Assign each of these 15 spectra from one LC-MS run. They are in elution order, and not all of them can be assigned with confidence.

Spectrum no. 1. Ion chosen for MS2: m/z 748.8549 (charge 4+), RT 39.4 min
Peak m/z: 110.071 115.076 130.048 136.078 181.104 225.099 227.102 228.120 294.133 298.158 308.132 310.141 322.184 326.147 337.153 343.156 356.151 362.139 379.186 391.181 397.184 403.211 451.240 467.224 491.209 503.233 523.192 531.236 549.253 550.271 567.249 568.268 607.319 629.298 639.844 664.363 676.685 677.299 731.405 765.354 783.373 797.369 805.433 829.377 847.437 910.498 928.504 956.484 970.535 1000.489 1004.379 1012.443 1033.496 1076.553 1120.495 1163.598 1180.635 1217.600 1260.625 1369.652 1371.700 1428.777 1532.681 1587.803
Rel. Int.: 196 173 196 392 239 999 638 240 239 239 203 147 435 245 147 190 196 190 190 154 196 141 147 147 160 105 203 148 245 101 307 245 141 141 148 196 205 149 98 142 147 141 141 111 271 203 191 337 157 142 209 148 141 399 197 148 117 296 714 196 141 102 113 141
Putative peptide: SHTASTPTPEEYSAQQPSTQGTRVEFR (low)
Labelled peaks:
- 110.071: imm(H)
- 136.078: imm(Y)
- 225.099: b2
- 308.132: b3-H2O
- 322.184: y2
- 326.147: b3
- 397.184: b4
- 567.249: b6-H2O
- 765.354: b8-H2O
- 783.373: b8
- 847.437: y7-NH3
- 1076.553: y9-NH3
- 1120.495: b11-H2O
- 1163.598: y10-NH3
- 1260.625: y11-NH3
- 1587.803: y14-NH3

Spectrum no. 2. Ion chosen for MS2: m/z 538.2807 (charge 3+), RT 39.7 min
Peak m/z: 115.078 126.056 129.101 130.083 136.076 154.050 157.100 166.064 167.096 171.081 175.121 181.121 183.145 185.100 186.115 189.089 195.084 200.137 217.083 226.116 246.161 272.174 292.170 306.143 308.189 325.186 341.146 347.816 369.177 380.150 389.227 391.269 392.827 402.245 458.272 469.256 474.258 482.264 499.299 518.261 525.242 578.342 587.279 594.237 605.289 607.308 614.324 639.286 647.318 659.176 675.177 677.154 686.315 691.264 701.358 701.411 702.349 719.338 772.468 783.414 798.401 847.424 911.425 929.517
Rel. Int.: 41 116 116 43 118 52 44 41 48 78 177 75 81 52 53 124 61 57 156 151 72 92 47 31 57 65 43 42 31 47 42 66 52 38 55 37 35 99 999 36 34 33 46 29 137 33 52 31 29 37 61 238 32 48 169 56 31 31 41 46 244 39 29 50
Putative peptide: SEYKPPIPSDPQVR (very high)
Modified residues: none
Calculated monoisotopic mass: 1611.8257 Da
Organism: Corynebacterium glutamicum
Stretches of unproven order: S1-E2, K4-P5, Q12-V13
Labelled peaks:
- 136.076: imm(Y)
- 175.121: y1
- 189.089: a2
- 217.083: b2
- 325.186: internal PQV
- 341.146: internal DPQ
- 380.150: b3
- 402.245: y3
- 482.264: y4-NH3
- 499.299: y4
- 518.261: internal EYKP
- 587.279: b5-H2O
- 605.289: b5
- 607.308: internal PPIPSD
- 614.324: y5
- 701.358: y6
- 702.349: b6
- 798.401: y7

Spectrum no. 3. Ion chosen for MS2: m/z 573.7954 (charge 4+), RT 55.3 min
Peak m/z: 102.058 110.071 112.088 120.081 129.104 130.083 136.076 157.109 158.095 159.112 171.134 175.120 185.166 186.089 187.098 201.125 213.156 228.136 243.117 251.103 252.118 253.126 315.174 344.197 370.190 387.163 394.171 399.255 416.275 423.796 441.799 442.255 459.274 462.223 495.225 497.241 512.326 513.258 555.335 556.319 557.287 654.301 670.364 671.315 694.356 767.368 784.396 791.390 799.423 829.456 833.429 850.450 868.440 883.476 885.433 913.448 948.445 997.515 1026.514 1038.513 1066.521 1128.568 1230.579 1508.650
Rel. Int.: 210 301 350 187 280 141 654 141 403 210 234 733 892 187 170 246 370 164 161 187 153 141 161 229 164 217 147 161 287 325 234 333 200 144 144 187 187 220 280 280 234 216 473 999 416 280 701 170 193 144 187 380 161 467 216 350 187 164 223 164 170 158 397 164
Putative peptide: VLNAVRDDIETTDYDLGARR (high)
Modified residues: none
Calculated monoisotopic mass: 2291.1506 Da
Organism: Corynebacterium glutamicum
Stretches of unproven order: V1-L2, N3-D8, I9-T11, T12-D13, D15-L16, G17-R19
Labelled peaks:
- 136.076: imm(Y)
- 157.109: y1-H2O
- 158.095: y1-NH3
- 175.120: y1
- 185.166: a2
- 213.156: b2
- 344.197: y6++
- 387.163: internal RDD
- 442.255: y4-NH3
- 459.274: y4
- 555.335: y5-NH3
- 670.364: y6-NH3
- 833.429: y7-NH3
- 850.450: y7
- 883.476: b8
- 948.445: y8-NH3
- 1066.521: y9

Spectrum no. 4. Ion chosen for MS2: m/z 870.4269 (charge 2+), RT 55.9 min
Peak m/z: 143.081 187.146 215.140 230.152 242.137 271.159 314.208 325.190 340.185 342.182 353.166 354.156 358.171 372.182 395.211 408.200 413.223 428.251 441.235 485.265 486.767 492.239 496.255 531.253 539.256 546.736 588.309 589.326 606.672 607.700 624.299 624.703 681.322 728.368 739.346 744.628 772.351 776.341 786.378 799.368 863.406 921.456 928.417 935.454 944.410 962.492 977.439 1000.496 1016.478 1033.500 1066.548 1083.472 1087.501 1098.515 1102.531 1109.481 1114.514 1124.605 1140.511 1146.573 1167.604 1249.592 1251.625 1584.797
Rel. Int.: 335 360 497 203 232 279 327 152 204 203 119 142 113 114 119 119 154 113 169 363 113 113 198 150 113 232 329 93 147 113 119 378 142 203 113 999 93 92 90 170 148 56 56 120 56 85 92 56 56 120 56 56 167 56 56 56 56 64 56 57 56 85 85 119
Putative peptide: TLVISEAYANEGPTM(ox)K (high)
Modified residues: oxidation on M15
Calculated monoisotopic mass: 1738.8448 Da
Organism: Corynebacterium glutamicum
Stretches of unproven order: T1-L2, I4-Y8, A9-G12, P13-K16
Labelled peaks:
- 187.146: a2
- 215.140: b2
- 230.152: y2-CH4SO
- 314.208: b3
- 428.251: y4-CH4SO
- 492.239: y4
- 531.253: y5-H2O
- 863.406: y8
- 1033.500: y10-CH4SO

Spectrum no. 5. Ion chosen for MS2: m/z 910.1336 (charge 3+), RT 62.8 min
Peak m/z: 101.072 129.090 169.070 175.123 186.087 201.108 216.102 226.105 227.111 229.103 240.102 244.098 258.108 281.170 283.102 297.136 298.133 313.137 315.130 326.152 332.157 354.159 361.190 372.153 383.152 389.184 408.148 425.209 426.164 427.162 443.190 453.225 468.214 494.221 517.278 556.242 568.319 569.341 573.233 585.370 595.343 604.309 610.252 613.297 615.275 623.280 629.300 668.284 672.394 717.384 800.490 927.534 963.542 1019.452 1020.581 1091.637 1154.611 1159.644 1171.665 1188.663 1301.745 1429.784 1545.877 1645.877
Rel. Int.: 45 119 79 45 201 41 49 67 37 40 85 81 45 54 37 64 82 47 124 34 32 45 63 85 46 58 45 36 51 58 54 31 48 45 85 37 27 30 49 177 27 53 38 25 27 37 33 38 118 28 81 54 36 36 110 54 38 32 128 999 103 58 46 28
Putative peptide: ANEQIEVANNTDQIPAGYKSPLLSR (high)
Modified residues: none
Calculated monoisotopic mass: 2727.3828 Da
Organism: Corynebacterium glutamicum
Stretches of unproven order: A1-N2, I5-N10, T11-Q13, G17-Y18, P21-R25
Labelled peaks:
- 101.072: imm(Q)
- 186.087: b2
- 258.108: internal EQ
- 315.130: b3
- 372.153: internal NEQ
- 389.184: internal PAGY
- 426.164: b4-NH3
- 443.190: b4
- 517.278: internal PAGYK
- 585.370: y5
- 604.309: internal PAGYKS
- 668.284: b6-NH3
- 672.394: y6
- 800.490: y7
- 1020.581: y9
- 1091.637: y10
- 1171.665: y11-NH3
- 1188.663: y11
- 1301.745: y12
- 1645.877: y15

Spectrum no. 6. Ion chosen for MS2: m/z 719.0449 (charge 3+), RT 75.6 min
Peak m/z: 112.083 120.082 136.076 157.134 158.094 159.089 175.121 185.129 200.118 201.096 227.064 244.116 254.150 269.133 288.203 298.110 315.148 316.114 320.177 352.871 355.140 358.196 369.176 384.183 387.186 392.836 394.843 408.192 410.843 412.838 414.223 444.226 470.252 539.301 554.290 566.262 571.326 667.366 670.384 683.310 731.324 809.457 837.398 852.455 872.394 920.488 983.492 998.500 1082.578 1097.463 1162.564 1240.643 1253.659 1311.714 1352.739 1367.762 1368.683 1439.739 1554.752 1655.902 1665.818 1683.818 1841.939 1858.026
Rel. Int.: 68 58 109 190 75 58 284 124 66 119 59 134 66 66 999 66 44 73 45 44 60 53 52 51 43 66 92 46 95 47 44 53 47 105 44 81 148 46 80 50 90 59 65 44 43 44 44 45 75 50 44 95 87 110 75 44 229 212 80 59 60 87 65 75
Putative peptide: IAEDAGASAVMALERVPADIR (high)
Modified residues: none
Calculated monoisotopic mass: 2154.1103 Da
Organism: Corynebacterium glutamicum
Stretches of unproven order: I1-A2, D4-A5, G6-R15, P17-D19
Labelled peaks:
- 157.134: a2
- 158.094: y1-NH3
- 175.121: y1
- 185.129: b2
- 288.203: y2
- 316.114: internal AED
- 554.290: y5-NH3
- 571.326: y5
- 670.384: y6
- 809.457: y7-NH3
- 1253.659: y11-NH3
- 1352.739: y12-NH3
- 1655.902: y16
- 1841.939: y18

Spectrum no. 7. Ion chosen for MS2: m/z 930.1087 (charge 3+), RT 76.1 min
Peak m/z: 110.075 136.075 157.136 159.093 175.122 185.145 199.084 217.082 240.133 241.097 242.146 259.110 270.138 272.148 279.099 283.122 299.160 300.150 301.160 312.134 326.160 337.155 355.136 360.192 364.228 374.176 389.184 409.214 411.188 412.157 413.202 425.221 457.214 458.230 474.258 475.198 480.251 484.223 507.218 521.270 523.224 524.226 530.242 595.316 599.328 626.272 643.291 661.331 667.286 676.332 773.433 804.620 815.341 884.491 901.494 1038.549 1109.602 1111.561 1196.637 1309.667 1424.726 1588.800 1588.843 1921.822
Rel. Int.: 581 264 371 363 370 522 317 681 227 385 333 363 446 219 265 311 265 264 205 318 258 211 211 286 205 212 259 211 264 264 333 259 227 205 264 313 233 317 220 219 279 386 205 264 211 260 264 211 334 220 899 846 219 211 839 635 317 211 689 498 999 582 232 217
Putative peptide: LATDEEGNEELYDLSAHQLWIGER (high)
Modified residues: none
Calculated monoisotopic mass: 2787.2988 Da
Organism: Corynebacterium glutamicum
Stretches of unproven order: L1-E5, E6-Y12, D13-L14, L19-W20, I21-E23
Labelled peaks:
- 136.075: imm(Y)
- 157.136: a2
- 159.093: imm(W)
- 175.122: y1
- 474.258: y4
- 530.242: b5
- 773.433: y6
- 901.494: y7
- 1038.549: y8
- 1109.602: y9
- 1196.637: y10
- 1424.726: y12

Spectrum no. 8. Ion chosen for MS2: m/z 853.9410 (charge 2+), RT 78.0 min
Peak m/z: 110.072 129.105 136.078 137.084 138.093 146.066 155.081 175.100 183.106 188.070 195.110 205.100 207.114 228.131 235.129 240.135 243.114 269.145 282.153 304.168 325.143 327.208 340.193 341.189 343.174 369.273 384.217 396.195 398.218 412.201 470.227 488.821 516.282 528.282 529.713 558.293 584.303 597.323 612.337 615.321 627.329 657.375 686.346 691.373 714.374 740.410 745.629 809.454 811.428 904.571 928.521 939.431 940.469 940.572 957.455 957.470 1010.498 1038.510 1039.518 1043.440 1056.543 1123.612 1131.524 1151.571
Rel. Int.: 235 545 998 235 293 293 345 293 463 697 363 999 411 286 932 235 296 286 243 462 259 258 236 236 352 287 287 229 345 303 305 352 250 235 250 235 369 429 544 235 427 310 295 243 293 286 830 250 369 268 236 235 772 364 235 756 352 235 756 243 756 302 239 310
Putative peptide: QATEKGVGGEVLAYVW (high)
Modified residues: none
Calculated monoisotopic mass: 1705.8675 Da
Organism: Corynebacterium glutamicum
Stretches of unproven order: Q1-K5, G8-E10, L12-Y14
Labelled peaks:
- 136.078: imm(Y)
- 205.100: y1
- 304.168: y2
- 470.227: b10-H2O++
- 558.293: b5
- 615.321: b6
- 714.374: b7
- 957.470: b10
- 1039.518: b11-NH3
- 1056.543: b11

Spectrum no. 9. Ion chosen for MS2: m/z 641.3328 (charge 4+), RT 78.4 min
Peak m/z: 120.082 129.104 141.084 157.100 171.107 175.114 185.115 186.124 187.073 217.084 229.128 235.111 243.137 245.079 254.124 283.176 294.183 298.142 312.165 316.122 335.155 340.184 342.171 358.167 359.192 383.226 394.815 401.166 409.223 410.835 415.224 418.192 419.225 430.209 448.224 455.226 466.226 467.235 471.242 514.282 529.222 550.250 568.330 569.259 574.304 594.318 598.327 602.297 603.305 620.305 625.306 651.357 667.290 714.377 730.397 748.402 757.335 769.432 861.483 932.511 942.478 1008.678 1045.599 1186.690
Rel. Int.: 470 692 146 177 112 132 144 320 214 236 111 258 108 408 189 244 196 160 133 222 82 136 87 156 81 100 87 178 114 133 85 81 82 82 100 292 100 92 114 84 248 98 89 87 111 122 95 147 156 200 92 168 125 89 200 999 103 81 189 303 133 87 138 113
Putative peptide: GKPSSEQLDFADELLALPGKGDFK (high)
Modified residues: none
Calculated monoisotopic mass: 2561.3013 Da
Organism: Corynebacterium glutamicum
Stretches of unproven order: G1-K2, E6-L14, G21-D22, F23-K24
Labelled peaks:
- 120.082: imm(F)
- 129.104: y1-H2O
- 186.124: b2
- 229.128: b5++
- 283.176: b3
- 294.183: y2
- 401.166: internal PSSE
- 448.224: y4-H2O
- 455.226: internal PGKGD
- 466.226: y4
- 471.242: internal DELL
- 529.222: internal PSSEQ
- 569.259: b6-NH3
- 594.318: y5
- 602.297: internal PGKGDF
- 651.357: y6
- 730.397: y7-H2O
- 748.402: y7
- 861.483: y8
- 932.511: y9
- 1045.599: y10

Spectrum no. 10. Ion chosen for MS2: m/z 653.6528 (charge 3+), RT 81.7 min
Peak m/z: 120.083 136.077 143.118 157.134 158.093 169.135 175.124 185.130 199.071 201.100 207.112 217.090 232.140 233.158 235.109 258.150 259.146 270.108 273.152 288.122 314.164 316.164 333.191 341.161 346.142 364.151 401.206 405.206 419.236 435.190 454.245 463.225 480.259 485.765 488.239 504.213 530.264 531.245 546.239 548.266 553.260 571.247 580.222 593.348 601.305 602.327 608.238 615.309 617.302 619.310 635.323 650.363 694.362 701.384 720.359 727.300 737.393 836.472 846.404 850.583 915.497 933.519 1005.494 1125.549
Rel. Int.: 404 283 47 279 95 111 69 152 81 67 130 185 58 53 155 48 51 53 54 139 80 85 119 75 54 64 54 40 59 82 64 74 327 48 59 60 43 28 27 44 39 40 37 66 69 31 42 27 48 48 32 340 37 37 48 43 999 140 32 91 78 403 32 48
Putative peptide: ALFSEAYEDPVSGIFTGR (very high)
Modified residues: none
Calculated monoisotopic mass: 1957.9422 Da
Organism: Corynebacterium glutamicum
Stretches of unproven order: A1-L2, F3-S4, Y7-D9, G17-R18
Labelled peaks:
- 120.083: imm(F)
- 136.077: imm(Y)
- 157.134: a2
- 158.093: y1-NH3
- 185.130: b2
- 207.112: internal FS-CO
- 232.140: y2
- 235.109: internal FS
- 270.108: internal SEA-H2O
- 288.122: internal SEA
- 316.164: y3-NH3
- 333.191: y3
- 346.142: internal FSE-H2O
- 364.151: internal FSE
- 419.236: b4
- 435.190: internal FSEA
- 463.225: y4-NH3
- 480.259: y4
- 530.264: b5-H2O
- 548.266: b5
- 593.348: y5
- 601.305: b6-H2O
- 619.310: b6
- 650.363: y6
- 720.359: y7-NH3
- 737.393: y7
- 836.472: y8
- 915.497: y9-H2O
- 933.519: y9

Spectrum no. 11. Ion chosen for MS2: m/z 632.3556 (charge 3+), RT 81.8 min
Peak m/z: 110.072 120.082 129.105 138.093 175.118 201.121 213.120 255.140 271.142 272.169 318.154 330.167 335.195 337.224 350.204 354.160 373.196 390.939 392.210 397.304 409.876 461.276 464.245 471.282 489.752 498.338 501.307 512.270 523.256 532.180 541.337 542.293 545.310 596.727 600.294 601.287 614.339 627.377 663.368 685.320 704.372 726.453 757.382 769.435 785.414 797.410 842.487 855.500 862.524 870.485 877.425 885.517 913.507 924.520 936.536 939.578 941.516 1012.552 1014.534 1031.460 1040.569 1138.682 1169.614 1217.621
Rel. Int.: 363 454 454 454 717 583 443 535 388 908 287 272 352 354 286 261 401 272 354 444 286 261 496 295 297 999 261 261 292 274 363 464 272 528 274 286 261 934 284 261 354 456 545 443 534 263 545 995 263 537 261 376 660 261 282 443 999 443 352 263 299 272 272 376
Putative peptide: GVTDIRDLAVEVELIPR (very high)
Modified residues: none
Calculated monoisotopic mass: 1894.0524 Da
Organism: Corynebacterium glutamicum
Stretches of unproven order: G1-D7
Labelled peaks:
- 175.118: y1
- 255.140: y2-NH3
- 272.169: y2
- 330.167: internal TDI
- 498.338: y4
- 512.270: b10-NH3++
- 627.377: y5
- 726.453: y6
- 757.382: b7
- 855.500: y7
- 870.485: b8
- 913.507: a9
- 936.536: y8-H2O
- 941.516: b9
- 1040.569: b10
- 1138.682: y10
- 1169.614: b11

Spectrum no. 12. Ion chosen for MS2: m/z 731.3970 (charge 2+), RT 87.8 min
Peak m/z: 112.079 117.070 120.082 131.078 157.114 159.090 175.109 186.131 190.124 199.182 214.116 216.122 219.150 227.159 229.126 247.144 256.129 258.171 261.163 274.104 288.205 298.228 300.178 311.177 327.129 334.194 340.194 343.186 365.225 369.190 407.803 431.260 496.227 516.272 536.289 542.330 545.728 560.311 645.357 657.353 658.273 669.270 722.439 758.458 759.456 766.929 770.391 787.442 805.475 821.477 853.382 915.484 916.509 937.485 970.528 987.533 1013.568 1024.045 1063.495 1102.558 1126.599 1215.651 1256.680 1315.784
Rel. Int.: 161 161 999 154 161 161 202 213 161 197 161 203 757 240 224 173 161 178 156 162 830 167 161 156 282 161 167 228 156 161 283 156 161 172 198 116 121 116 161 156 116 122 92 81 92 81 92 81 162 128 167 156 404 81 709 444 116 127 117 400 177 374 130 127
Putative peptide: FVLDASALIEDLR (very high)
Modified residues: none
Calculated monoisotopic mass: 1460.7875 Da
Organism: Corynebacterium glutamicum
Stretches of unproven order: F1-V2, S6-L8, I9-D11, L12-R13
Labelled peaks:
- 120.082: imm(F)
- 219.150: a2
- 247.144: b2
- 274.104: internal DAS
- 288.205: y2
- 645.357: y5
- 916.509: y8
- 970.528: y9-NH3
- 987.533: y9
- 1102.558: y10
- 1215.651: y11

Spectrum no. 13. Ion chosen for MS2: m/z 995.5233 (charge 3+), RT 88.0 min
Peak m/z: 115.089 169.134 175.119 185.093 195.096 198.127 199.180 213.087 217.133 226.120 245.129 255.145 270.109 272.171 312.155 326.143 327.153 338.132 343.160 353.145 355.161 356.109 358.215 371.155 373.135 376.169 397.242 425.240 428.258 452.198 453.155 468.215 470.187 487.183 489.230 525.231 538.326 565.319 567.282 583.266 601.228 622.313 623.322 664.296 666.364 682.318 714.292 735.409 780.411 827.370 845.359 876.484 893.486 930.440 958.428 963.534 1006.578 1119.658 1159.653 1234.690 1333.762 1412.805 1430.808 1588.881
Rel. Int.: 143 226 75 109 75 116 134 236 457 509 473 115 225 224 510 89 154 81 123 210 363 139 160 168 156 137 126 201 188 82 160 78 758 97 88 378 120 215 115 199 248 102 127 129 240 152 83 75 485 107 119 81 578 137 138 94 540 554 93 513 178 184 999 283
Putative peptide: ILPQEDMPFLPDGTPVDIILNTHGVPR (very high)
Modified residues: none
Calculated monoisotopic mass: 2983.5477 Da
Organism: Corynebacterium glutamicum
Stretches of unproven order: I1-D12, G13-T14, G24-V25
Labelled peaks:
- 175.119: y1
- 199.180: a2
- 255.145: y2-NH3
- 270.109: internal PDG
- 272.171: y2
- 312.155: internal PVD
- 355.161: internal PQE
- 358.215: internal PFL
- 371.155: internal PDGT
- 373.135: internal QED
- 376.169: internal MPF
- 425.240: internal PVDI
- 428.258: y4
- 470.187: internal PQED
- 538.326: internal PVDII
- 565.319: y5
- 601.228: internal PQEDM
- 666.364: y6
- 780.411: y7
- 893.486: y8
- 1006.578: y9
- 1119.658: y10
- 1234.690: y11
- 1333.762: y12
- 1412.805: y13-H2O
- 1430.808: y13
- 1588.881: y15

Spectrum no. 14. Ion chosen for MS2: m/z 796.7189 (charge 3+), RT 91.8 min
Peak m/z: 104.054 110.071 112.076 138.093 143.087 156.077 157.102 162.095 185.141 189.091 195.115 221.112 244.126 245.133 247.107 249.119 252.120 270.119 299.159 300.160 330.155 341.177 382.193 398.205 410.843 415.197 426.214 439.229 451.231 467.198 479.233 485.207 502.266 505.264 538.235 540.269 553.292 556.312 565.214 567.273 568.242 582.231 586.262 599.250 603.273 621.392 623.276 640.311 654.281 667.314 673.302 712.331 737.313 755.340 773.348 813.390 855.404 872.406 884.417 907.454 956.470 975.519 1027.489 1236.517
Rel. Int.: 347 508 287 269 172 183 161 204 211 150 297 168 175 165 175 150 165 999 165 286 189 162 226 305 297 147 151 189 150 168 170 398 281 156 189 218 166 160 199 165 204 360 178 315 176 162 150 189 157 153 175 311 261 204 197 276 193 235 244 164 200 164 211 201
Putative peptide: TSTAGNASTVIADMIAATINSQHN (high)
Modified residues: none
Calculated monoisotopic mass: 2387.1387 Da
Organism: Corynebacterium glutamicum
Stretches of unproven order: T1-A7, S8-A16, S21-Q22, H23-N24
Labelled peaks:
- 104.054: imm(M)
- 110.071: imm(H)
- 244.126: internal AAT
- 270.119: y2
- 467.198: y4-H2O
- 485.207: y4
- 582.231: y5-NH3
- 599.250: y5
- 603.273: b7
- 712.331: y6
- 773.348: b9-H2O
- 813.390: y7
- 872.406: b10-H2O
- 884.417: y8

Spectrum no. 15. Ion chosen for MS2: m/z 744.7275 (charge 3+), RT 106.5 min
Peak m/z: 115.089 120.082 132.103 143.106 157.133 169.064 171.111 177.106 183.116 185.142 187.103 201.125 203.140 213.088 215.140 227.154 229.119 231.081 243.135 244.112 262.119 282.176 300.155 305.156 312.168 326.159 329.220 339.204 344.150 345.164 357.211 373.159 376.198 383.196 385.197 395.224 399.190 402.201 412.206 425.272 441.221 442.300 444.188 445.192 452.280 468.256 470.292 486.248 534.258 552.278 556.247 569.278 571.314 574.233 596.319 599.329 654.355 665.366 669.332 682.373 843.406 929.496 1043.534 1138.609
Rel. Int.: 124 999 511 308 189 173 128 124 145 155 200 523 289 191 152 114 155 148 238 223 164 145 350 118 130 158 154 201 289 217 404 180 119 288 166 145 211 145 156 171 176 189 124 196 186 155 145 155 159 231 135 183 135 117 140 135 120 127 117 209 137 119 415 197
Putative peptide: LSVGIETIDDIIADLEGGFAAI (high)
Modified residues: none
Calculated monoisotopic mass: 2231.1573 Da
Organism: Corynebacterium glutamicum
Stretches of unproven order: L1-S2, V3-G4, T7-D10, I11-A20
Labelled peaks:
- 120.082: imm(F)
- 132.103: y1
- 183.116: b2-H2O
- 201.125: b2
- 203.140: y2
- 262.119: internal GGF
- 282.176: b3-H2O
- 300.155: internal GIE
- 329.220: a4
- 339.204: b4-H2O
- 344.150: internal IDD
- 357.211: b4
- 445.192: internal TIDD
- 452.280: b5-H2O
- 470.292: b5
- 599.329: b6
- 682.373: b7-H2O
- 1043.534: b10
- 1138.609: b11-H2O

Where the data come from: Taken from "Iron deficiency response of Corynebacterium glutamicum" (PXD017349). Sample from Corynebacterium glutamicum ATCC 13032. The study examines how the soil bacterium Corynebacterium glutamicum adjusts its proteome to iron limitation during growth in glucose minimal medium. Wild-type cells were grown with regular (36 µM) or low (1 µM) iron in biological triplicates, with technical replicates, and harvested in late exponential phase. They were analysed by shotgun nanoLC-MS/MS and SWATH-MS quantification. Sample conditions: strain: ATCC 13032; genotype: wild type; material: cells; medium: glucose minimal medium; time: late exponential phase; treatment: regular iron; dose: 36 µM iron. The digesting enzyme was trypsin. Instrument: TripleTOF 6600.